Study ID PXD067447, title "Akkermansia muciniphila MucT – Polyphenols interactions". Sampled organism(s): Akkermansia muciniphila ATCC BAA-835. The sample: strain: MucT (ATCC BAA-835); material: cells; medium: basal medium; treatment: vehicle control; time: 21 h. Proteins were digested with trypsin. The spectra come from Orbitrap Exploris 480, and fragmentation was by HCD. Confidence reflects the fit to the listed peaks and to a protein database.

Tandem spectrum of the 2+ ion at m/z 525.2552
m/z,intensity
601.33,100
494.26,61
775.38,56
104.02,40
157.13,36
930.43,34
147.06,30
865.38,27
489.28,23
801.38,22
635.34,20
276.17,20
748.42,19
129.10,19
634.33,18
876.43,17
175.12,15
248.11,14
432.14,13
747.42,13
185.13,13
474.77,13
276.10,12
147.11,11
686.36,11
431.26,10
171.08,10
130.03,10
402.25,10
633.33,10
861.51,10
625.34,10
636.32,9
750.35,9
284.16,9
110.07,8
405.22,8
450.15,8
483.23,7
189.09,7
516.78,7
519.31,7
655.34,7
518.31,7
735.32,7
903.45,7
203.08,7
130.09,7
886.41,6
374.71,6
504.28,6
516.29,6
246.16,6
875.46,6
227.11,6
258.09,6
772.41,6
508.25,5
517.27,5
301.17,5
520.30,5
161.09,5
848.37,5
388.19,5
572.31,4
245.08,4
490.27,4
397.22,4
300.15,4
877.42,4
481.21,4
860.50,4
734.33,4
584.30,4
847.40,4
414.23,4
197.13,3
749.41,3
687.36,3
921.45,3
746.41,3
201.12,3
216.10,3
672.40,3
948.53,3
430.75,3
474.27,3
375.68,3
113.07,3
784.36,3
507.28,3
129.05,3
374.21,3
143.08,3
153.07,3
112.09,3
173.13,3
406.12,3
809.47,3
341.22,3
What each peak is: y1 +R (175.12), y2 +A (246.16), y4 +GV (402.25), y5 +S (489.28), y6 +M[Oxidation] (636.32), y7 +N (750.35), y7^2 (375.68), y8 +D (865.38), b2 +AL (185.13), b3 +D (300.15), y6-CH4SO (572.31), y7-CH4SO (686.36), y8-CH4SO (801.38), y8-NH3 (848.37), a2 (157.13), R-NH3 immonium (112.09)
Assignment: ALDNM[Oxidation]SGVAR
ID confidence: confident
Modifications: oxidation on M5 | Formula: C41H72N14O16S | Error: -1.2 ppm | Matched intensity: 19% | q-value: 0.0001 | Organism: Akkermansia muciniphila | Neutral mass: 1048.496 Da | Residues whose order the peaks leave open: A1-L2, G7-V8